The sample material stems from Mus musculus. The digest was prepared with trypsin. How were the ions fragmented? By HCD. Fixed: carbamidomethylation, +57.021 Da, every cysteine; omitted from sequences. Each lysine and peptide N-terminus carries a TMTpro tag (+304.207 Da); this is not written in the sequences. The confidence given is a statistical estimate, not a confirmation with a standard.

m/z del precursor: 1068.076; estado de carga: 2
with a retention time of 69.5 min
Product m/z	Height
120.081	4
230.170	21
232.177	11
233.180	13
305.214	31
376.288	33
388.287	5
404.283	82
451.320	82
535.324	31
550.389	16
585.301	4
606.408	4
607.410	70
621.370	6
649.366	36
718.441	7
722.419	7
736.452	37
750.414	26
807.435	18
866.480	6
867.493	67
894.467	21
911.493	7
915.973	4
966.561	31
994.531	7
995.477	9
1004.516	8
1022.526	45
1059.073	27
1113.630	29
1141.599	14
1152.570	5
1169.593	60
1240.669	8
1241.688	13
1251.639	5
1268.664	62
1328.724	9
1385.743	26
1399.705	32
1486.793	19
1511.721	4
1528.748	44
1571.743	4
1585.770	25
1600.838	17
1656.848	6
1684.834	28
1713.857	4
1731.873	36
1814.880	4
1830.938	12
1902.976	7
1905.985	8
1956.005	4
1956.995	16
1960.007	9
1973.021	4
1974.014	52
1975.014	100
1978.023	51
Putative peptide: VMNTGSQFVMEGVK (99%)
Mods: only the fixed ones | Monoisotopic mass: 2134.1412 Da | Intensity explained: 76% | Cleavages seen: 13 of 13 | Source protein: Sec1 family domain-containing protein 1 (Scfd1, Q8BRF7) | Protein positions: 520-533 | Species: Mus musculus
Annotated peaks:
immonium F	120.081
tag ion	305.214
a1	376.288
b1	404.283
y1	451.320
b2	535.324
y2	550.389
y3	607.410
a3	621.370
b3	649.366
y4-18	718.441
a4	722.419
y4	736.452
b4	750.414
b5	807.435
y5	867.493
b6	894.467
y6	966.561
a7	994.531
b7-18	1004.516
b7	1022.526
parent-18^2	1059.073
y7	1113.630
a8	1141.599
b8-17	1152.570
b8	1169.593
a9	1240.669
y8	1241.688
b9-17	1251.639
b9	1268.664
y9	1328.724
y10	1385.743
b10	1399.705
y11	1486.793
b11-17	1511.721
b11	1528.748
b12	1585.770
y12	1600.838
a13	1656.848
b13	1684.834
y13-18	1713.857
y13	1731.873